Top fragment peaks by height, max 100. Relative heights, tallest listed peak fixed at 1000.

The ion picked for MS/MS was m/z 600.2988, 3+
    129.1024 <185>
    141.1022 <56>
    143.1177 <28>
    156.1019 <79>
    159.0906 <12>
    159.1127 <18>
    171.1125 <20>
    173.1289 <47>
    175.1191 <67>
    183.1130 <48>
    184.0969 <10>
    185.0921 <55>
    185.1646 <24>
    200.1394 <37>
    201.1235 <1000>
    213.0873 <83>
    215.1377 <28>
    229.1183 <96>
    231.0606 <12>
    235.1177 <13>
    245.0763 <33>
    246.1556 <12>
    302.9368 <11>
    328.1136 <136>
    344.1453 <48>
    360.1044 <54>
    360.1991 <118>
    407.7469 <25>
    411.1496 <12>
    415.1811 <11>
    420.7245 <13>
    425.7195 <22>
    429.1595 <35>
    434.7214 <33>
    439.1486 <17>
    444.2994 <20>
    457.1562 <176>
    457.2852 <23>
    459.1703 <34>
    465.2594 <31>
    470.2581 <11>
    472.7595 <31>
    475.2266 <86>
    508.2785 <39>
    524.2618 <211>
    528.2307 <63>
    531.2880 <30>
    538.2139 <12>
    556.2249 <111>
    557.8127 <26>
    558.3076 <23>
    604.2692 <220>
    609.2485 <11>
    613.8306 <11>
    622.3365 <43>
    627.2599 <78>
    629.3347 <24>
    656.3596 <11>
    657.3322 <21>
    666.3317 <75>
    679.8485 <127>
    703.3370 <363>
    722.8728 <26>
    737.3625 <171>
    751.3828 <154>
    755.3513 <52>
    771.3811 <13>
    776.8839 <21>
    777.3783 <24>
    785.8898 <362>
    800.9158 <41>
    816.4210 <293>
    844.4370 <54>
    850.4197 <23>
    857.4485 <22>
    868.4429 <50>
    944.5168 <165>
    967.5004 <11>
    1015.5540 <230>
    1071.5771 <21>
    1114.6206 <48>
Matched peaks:
ion	m/z
y1	175.1191
int(PD-CO)	185.0921
int(AK)	200.1394
a2	201.1235
int(PD)	213.0873
b2	229.1183
int(DD)	231.0606
int(DE)	245.0763
y2	246.1556
int(PDD)	328.1136
int(DEV)	344.1453
int(DDE)	360.1044
y3	360.1991
int(DEVA)	415.1811
int(PDDE)	457.1562
int(DDEV)	459.1703
y8++	472.7595
y4	475.2266
y9++	508.2785
y14+++	524.2618
a5	528.2307
b5-H2O	538.2139
b5	556.2249
y10++	557.8127
y5	604.2692
y11++	622.3365
int(PDDEVA)	627.2599
y12++	679.8485
y6	703.3370
y13++	737.3625
y14-H2O++	776.8839
y14++	785.8898
y7	816.4210
y8	944.5168
y9	1015.5540
y10	1114.6206
What it could be:
- DIPDDEVAKIVEDNAR	99%
Modified residues: none; Chemical formula: C75H123N21O30; Calculated monoisotopic mass: 1797.8745 Da; Precursor error: +0.1 ppm; Matched intensity: 76%; Cleavages seen: 14 of 15; Protein match: Amidohydrolase-related domain-containing protein (FRAAL3131, Q0RL30); Species: Frankia alni; Measured neutral mass: 1797.875 Da
Looks chimeric with: VADWASVTLDLGDGPKR/3 at m/z 600.65, with b2 171.1125, y4 457.2852, y6 629.3347, y8 857.4485, y10 1071.5771

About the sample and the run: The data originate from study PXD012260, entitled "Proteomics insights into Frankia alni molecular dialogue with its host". The sample originates from Frankia alni ACN14a. Recorded for this sample: strain: ACN14a. The protease here was trypsin. The instrument was Q Exactive.